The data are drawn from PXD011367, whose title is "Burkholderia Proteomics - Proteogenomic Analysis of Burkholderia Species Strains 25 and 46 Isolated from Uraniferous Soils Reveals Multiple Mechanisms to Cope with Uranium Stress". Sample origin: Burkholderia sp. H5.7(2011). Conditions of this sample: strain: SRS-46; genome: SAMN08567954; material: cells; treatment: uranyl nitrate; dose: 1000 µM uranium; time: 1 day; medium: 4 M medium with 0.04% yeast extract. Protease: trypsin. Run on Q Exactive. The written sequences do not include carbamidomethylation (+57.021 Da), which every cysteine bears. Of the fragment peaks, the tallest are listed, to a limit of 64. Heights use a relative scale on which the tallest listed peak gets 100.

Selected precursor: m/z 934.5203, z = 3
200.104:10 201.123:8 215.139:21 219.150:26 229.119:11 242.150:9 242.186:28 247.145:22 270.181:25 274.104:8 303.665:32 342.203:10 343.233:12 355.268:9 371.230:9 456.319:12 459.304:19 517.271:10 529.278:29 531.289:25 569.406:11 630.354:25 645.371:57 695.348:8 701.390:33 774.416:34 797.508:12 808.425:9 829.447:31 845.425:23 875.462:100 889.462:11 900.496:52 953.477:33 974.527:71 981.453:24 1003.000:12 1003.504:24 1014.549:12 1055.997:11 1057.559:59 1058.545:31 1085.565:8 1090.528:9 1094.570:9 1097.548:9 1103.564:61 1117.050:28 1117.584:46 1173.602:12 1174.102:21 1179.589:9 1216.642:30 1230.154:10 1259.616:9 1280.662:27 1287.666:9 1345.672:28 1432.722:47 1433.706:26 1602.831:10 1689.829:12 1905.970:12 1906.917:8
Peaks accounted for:
| m/z | ion |
|---|---|
| 459.30 | y4 |
| 645.37 | y6 |
| 774.42 | y7 |
| 875.46 | y8 |
| 974.53 | y9 |
| 1103.56 | y10 |
| 1216.64 | y11 |
| 1345.67 | y12 |
| 1432.72 | y13 |
| 1602.83 | y15 |
| 845.43 | y16^2+ |
| 1905.97 | y18 |
| 953.48 | y18^2+ |
| 1003.00 | y19^2+ |
| 1117.05 | y21^2+ |
| 1173.60 | y22^2+ |
| 1230.15 | y23^2+ |
| 1280.66 | y24^2+ |
| 242.19 | b2 |
| 343.23 | b3 |
| 456.32 | b4 |
| 569.41 | b5 |
| 797.51 | b7 |
| 1014.55 | b19^2+ |
| 1085.57 | y10-H2O |
| 201.12 | int. IS |
| 215.14 | int. TL |
| 229.12 | int. ID |
| 274.10 | int. ESG |
| 342.20 | int. LID |
| 1003.50 | y19^2+ 13C |
| 1174.10 | y22^2+ 13C |
Call: LKTLIDLVSESGISELEVTEGEGKVR (good)
Modifications: none | Chemical formula: C121H209N31O44 | Intensity explained: 56% | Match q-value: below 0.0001 | Observed mass: 2800.539 Da | Order not fixed by the main ion series: L1-K2, D6-L7, S9-E10, G12-I13, G21-E22, G23-R26